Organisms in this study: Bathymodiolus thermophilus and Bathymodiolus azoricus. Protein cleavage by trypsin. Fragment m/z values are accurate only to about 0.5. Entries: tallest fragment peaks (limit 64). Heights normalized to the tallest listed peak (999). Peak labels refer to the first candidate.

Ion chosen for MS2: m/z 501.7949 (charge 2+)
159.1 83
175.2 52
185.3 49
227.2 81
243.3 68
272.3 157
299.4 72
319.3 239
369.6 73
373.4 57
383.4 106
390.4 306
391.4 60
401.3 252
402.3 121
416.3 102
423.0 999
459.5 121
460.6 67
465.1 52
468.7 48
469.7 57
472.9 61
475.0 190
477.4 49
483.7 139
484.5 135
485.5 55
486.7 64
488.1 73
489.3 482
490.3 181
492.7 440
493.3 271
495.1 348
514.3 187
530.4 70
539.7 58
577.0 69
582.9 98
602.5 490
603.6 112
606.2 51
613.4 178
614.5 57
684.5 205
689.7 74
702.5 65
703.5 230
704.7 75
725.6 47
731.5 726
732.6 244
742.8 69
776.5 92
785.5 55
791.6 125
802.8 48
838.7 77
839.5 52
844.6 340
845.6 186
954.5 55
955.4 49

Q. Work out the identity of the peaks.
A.
319.3	y3+ +TAK
390.4	y4+ +A
489.3	y5+ +V
602.5	y6+ +I
731.5	y7+ +E
844.6	y8+ +I
423.0	y8++
159.1	b2+ +SA
272.3	b3+ +I
401.3	b4+ +E
514.3	b5+ +I
613.4	b6+ +V
684.5	b7+ +A
785.5	b8+ +T
383.4	b4-H2O+
838.7	b9-H2O+
492.7	parent-H2O++
391.4	y4+ 13C
490.3	y5+ 13C
603.6	y6+ 13C
614.5	b6+ 13C
732.6	y7+ 13C
839.5	b9-H2O+ 13C
845.6	y8+ 13C

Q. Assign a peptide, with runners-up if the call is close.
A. SAIEIVATAK [high]